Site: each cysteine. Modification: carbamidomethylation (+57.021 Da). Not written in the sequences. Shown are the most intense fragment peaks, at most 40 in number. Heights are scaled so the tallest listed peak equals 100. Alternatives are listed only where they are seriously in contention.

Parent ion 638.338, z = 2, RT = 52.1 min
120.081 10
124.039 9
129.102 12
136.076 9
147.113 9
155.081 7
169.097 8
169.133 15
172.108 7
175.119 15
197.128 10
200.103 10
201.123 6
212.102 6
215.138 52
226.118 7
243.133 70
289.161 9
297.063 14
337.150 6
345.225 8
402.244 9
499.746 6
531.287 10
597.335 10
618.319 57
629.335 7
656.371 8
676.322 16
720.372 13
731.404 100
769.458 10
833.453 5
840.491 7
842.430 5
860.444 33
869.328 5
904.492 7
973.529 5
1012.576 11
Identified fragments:
- a2, 172.108
- y1, 175.119
- b2, 200.103
- precursor-H2O++, 629.335
- y6-CH4SO, 656.371
- y6, 720.372
- y7-CH4SO, 769.458
- y7, 833.453
- y8-CH4SO, 840.491
- y8, 904.492
- y10-CH4SO, 1012.576
Candidates:
1. QAATAIM[+15.9949]EAVVR	80%
2. other	20%

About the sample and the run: The sample comes from Homo sapiens. Conditions of this sample: strain: hTERT ipn02.3 2lambda Schwann cell line; material: cultured Schwann cells; genotype: NF2 knockout; clone: NF2 knockout clone 3; medium: DMEM with 10% fetal bovine serum; extract: multiplexed kinase inhibitor bead (MIB) enrichment. For digestion, trypsin was used. Instrument = Q Exactive HF; fragmentation = HCD.